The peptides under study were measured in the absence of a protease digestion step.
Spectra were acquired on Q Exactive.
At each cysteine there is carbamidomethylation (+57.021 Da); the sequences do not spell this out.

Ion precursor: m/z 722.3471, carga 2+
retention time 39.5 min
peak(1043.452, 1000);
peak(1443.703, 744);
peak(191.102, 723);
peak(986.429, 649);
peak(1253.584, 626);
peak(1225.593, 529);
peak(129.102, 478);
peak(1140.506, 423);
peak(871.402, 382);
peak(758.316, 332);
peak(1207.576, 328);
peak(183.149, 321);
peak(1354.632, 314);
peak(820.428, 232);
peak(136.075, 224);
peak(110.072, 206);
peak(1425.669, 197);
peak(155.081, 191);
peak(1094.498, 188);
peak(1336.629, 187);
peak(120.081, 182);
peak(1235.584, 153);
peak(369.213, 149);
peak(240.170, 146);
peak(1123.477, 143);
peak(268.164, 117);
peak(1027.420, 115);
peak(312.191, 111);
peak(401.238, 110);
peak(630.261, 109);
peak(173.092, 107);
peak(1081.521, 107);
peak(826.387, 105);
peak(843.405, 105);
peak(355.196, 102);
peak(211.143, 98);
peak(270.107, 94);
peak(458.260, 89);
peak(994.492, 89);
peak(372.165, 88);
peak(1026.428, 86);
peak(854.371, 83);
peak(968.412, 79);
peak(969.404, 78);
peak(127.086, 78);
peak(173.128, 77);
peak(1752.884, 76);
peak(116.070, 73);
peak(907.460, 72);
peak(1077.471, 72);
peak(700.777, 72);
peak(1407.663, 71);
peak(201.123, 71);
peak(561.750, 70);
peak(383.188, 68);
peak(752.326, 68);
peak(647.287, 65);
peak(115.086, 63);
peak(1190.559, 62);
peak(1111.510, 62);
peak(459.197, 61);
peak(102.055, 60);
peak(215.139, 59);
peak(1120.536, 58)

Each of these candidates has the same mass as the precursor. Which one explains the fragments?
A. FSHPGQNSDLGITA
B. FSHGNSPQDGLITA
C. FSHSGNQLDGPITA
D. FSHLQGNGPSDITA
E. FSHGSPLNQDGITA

Answer: C
A count of matched b and y ions gives 5 for A, 7 for B, 13 for C, 5 for D and 5 for E.

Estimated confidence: 99%
Identified fragments: H immonium at 110.072; F immonium at 120.081; internal GP-CO at 127.086; internal GP at 155.081; y2-H2O at 173.092; internal PI-CO at 183.149; y2 at 191.102; internal PI at 211.143; internal IT at 215.139; internal GPI at 268.164; internal DGP at 270.107; internal PIT at 312.191; internal GPIT at 369.213; b3 at 372.165; y4 at 401.238; y5 at 458.260; b4 at 459.197; b11-H2O(2+) at 561.750; b6 at 630.261; b7 at 758.316; a8 at 843.405; b8-NH3 at 854.371; b8 at 871.402; b9-H2O at 968.412; b9-NH3 at 969.404; b9 at 986.429; b10-NH3 at 1026.428; b10 at 1043.452; b11-NH3 at 1123.477; b11 at 1140.506; a12 at 1225.593; b12-H2O at 1235.584; b12 at 1253.584; b13-H2O at 1336.629; b13 at 1354.632